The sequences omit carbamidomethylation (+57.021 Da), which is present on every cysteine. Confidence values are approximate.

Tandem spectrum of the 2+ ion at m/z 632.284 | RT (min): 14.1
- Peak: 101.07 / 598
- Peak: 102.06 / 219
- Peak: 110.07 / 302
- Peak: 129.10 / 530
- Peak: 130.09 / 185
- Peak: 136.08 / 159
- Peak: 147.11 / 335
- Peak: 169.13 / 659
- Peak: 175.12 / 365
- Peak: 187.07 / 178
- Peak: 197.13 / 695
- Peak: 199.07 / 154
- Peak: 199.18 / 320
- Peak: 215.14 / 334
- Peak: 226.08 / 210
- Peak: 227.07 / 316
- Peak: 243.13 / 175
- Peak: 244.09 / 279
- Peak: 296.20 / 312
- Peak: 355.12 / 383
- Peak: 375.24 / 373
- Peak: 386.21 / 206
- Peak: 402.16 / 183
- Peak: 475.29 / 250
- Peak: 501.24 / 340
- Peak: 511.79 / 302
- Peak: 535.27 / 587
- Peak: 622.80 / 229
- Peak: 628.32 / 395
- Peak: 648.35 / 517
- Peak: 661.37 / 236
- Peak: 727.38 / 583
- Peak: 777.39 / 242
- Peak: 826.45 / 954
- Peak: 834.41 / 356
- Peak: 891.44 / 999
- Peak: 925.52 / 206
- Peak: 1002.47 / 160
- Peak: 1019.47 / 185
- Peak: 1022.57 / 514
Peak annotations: 175.12: y1, 375.24: y3, 535.27: y4, 648.35: y5, 777.39: y6, 834.41: y7, 891.44: y8, 1002.47: y9-NH3, 501.24: y9-H2O²⁺, 227.07: b2-H2O, 355.12: b3-H2O, 102.06: a1, 226.08: internal-GGE-H2O, 244.09: internal-GGE, 101.07: immonium Q
Candidates, best first:
* EDQGGELCSLR (0.99)
Modified residues: only the fixed ones | Molecular formula: C49H82N16O21S | Bonds covered: 7 of 10 | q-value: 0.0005 | Species: Saccharomyces cerevisiae | Neutral mass: 1262.553 Da | Termini: one end was not made by the enzyme | Stretches of unproven order: E1-Q3, S9-L10

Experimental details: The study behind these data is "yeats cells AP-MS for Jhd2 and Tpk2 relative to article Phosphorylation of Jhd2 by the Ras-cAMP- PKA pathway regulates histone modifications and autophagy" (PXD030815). The analysed material came from Saccharomyces cerevisiae. The study asks how glucose availability, via the Ras-cAMP-PKA pathway, regulates histone H3K4 trimethylation through phosphorylation of the demethylase Jhd2 by the PKA subunit Tpk2. Affinity purification-mass spectrometry of tagged Jhd2 and Tpk2 from yeast was used to find interacting proteins and to map Jhd2 phosphorylation sites (S321, S340). The sample: material: affinity-purified protein complexes from cell lysate; medium: YPD rich medium; time: grown to OD600 1.0; extract: anti-FLAG or IgG bead affinity purification, on-bead trypsin digest. Enzyme: trypsin. MS instrument: Q Exactive HF | fragmentation: HCD.